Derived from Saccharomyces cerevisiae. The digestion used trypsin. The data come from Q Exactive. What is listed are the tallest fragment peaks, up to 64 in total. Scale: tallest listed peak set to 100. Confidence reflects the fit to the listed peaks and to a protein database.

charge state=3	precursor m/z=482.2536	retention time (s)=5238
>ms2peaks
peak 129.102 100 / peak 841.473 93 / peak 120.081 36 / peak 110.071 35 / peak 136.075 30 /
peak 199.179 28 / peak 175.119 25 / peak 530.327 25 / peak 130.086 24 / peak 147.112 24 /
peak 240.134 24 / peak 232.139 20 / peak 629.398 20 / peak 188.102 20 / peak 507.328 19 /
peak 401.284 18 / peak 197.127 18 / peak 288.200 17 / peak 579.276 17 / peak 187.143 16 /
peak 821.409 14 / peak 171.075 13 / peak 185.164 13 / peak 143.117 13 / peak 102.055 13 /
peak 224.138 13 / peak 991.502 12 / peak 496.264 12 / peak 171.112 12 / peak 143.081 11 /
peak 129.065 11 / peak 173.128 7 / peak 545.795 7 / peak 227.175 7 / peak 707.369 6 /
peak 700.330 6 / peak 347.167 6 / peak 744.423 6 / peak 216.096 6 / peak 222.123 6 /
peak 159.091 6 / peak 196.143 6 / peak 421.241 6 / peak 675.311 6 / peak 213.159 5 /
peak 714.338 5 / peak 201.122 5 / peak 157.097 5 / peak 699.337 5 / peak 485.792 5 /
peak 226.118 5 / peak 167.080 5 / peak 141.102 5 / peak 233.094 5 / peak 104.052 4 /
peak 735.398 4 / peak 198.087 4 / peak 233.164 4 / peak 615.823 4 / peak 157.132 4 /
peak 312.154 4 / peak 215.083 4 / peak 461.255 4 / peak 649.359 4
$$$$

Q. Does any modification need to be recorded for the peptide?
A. None to report.

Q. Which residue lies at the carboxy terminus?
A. Arginine [R].

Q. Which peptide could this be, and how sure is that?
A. NTMEKPDVELLR, near certain, 99%

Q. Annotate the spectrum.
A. 841.473 y7 | 175.119 y1 | 530.327 y4 | 629.398 y5 | 188.102 a2 | 401.284 y3 | 288.200 y2 | 579.276 b10²⁺ | 102.055 imm E | 744.423 y6 | 216.096 b2 | 421.241 y7²⁺ | 104.052 imm M | 198.087 b2-H2O | 312.154 int. PDV

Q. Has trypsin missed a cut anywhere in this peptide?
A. None present.